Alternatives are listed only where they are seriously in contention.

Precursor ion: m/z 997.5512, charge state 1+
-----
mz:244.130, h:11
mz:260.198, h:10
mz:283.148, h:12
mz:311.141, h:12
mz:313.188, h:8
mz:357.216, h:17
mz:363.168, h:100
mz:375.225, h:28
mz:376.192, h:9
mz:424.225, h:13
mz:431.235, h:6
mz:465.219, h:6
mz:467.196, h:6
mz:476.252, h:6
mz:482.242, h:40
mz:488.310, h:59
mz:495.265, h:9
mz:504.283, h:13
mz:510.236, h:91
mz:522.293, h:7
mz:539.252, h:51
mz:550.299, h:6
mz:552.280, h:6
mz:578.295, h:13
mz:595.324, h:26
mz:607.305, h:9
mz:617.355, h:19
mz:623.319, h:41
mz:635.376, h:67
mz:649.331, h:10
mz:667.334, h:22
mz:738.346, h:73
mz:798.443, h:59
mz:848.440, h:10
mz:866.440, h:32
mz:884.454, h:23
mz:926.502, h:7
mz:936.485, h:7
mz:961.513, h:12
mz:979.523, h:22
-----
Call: AQYFLDKI 99%
Monoisotopic mass: 996.5280 Da
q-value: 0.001
Observed mass: 996.544 Da
Annotation:
int. DK: 244.130
y2: 260.198
int. YF-CO: 283.148
int. YF: 311.141
y3-H2O: 357.216
b3: 363.168
y3: 375.225
int. FLD: 376.192
int. YFL: 424.225
a4: 482.242
y4: 488.310
int. FLDK: 504.283
b4: 510.236
int. YFLD: 539.252
int. QYFL: 552.280
a5: 595.324
b5: 623.319
y5: 635.376
b6: 738.346
y6: 798.443
b7-H2O: 848.440
b7: 866.440
y7: 926.502
precursor-H2O: 979.523

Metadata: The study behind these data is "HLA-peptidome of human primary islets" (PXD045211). Sample species: Homo sapiens. Sample details: material: pancreatic islets; clinical group: non-diabetic donor; treatment: none (untreated); extract: HLA class I-bound peptides (W6/32 immunoprecipitation). The peptides were not produced by a protease digestion step. The instrument in this experiment was timsTOF SCP.